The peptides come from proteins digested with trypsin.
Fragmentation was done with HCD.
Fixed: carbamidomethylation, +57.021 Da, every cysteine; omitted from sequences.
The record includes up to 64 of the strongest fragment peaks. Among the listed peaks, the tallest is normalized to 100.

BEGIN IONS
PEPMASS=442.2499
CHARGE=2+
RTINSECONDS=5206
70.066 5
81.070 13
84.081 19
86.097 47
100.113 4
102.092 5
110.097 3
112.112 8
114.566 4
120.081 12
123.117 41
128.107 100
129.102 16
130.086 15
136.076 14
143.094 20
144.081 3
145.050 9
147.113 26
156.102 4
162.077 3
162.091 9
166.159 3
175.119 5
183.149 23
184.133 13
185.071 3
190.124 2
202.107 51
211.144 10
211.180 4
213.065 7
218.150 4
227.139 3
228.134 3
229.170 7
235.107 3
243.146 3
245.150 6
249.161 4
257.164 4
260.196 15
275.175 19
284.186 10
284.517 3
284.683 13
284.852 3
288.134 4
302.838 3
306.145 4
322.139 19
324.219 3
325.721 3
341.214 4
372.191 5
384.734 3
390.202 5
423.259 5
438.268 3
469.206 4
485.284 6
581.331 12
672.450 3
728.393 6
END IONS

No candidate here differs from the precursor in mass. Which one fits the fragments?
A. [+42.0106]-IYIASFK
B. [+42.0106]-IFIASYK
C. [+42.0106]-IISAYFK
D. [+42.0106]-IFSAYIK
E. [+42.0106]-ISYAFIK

D, sequence [+42.0106]-IFSAYIK. Matched fragment ions of the b and y series: 3 for A, 4 for B, 3 for C, 7 for D and 4 for E.

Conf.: 90%
Peaks accounted for:
84.081: Imm-K-NH3
86.097: Imm-L/I
120.081: Imm-F
128.107: a1
129.102: y1-H2O
130.086: y1-NH3
136.076: Imm-Y
147.113: y1
156.102: b1
235.107: int FS
260.196: y2
275.175: a2
288.134: int FSA-H2O
306.145: int FSA
322.139: int SAY
372.191: b3-H2O
390.202: b3
423.259: y3
469.206: int FSAY
581.331: y5
728.393: y6